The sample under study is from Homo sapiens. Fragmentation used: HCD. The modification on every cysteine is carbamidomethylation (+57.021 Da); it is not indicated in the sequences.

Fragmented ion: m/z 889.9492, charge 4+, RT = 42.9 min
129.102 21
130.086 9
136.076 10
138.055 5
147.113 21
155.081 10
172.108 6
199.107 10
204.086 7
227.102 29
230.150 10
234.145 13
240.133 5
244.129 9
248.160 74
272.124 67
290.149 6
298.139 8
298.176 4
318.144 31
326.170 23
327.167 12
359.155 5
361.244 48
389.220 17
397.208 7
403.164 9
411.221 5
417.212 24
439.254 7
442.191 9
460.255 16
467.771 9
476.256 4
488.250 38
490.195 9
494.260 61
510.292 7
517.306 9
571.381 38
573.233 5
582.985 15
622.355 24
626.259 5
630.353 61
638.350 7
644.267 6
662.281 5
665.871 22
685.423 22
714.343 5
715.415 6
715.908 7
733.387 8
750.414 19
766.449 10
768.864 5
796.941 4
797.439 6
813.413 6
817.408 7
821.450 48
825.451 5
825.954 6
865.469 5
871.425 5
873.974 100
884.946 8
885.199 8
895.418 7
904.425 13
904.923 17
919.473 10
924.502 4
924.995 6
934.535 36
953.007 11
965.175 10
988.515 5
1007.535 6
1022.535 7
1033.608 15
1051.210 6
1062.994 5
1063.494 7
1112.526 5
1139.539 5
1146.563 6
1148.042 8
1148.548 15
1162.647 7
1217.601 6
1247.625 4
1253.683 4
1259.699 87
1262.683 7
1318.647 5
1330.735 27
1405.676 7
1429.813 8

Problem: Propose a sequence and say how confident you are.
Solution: GLSKMEGKGDVMSTACGTPGYVAPEVLAQKPYSK (prob. 90%)

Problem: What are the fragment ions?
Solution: 129.102 [y(1)-H2O]; 130.086 [y(1)-NH3]; 136.076 [imm. Y]; 147.113 [y(1)]; 155.081 [int. PG]; 199.107 [y(3)²⁺]; 227.102 [int. PE]; 230.150 [a(3)]; 234.145 [y(2)]; 240.133 [b(3)-H2O]; 272.124 [int. GDV]; 298.139 [int. APE]; 318.144 [int. PGY]; 326.170 [int. PEV]; 389.220 [int. KPY]; 397.208 [y(3)]; 403.164 [int. GDVM]; 417.212 [int. PGYV]; 439.254 [int. PEVL]; 460.255 [int. LSKM]; 467.771 [y(8)²⁺]; 488.250 [int. PGYVA]; 494.260 [y(4)]; 510.292 [int. PEVLA]; 517.306 [y(9)²⁺]; 582.985 [y(16)³⁺]; 622.355 [y(5)]; 630.353 [y(11)²⁺]; 638.350 [int. PEVLAQ]; 665.871 [y(12)²⁺]; 733.387 [y(6)-NH3]; 750.414 [y(6)]; 796.941 [y(14)²⁺]; 797.439 [y(14)²⁺ iso1]; 821.450 [y(7)]; 825.451 [y(15)²⁺]; 825.954 [y(15)²⁺ iso1]; 865.469 [y(16)-NH3²⁺]; 873.974 [y(16)²⁺]; 924.502 [y(17)²⁺]; 934.535 [y(8)]; 953.007 [y(18)²⁺]; 1033.608 [y(9)]; 1162.647 [y(10)]; 1259.699 [y(11)]; 1330.735 [y(12)]; 1429.813 [y(13)]